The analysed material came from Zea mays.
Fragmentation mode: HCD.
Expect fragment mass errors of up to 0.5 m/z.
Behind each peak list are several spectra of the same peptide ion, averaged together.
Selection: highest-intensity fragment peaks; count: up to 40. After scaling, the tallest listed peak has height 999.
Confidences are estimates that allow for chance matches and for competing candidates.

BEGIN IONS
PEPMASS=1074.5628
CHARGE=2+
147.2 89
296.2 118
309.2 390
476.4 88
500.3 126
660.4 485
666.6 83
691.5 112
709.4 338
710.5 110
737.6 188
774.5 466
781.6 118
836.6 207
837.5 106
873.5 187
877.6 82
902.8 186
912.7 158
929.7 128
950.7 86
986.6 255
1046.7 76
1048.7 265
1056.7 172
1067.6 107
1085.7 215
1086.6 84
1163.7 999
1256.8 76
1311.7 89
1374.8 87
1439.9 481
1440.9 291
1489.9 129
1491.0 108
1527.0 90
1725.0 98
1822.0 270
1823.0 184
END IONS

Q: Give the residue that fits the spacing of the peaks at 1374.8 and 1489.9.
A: Delta = 115.1; match: aspartate (D) (residue mass 115.0).

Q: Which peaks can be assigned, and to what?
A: y1 = 147.2; y7 = 774.5; y8 = 873.5; y9 = 986.6; y10 = 1085.7; y14 = 1439.9; y15 = 1527.0; y17 = 1725.0; y18 = 1822.0; b7 = 709.4; b10 = 950.7; b14 = 1374.8; b15 = 1489.9; y10-18 = 1067.6; y18-18(2+) = 902.8; b3-18 = 309.2; b7-18 = 691.5; b11-17 = 1046.7; b7+i = 710.5; y10+i = 1086.6; y14+i = 1440.9; b15+i = 1491.0; y18+i = 1823.0

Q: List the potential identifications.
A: PTQPPTSPSGIVLVDPSEAQK
Match probability: 0.99
Also possible: none

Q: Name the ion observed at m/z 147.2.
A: The ion at m/z 147.2 is y1, corresponding to the last residue (K), charge 1+.

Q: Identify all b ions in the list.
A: b7, b10, b14 and b15.

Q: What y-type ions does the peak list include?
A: y1, y7, y8, y9, y10, y14, y15, y17 and y18.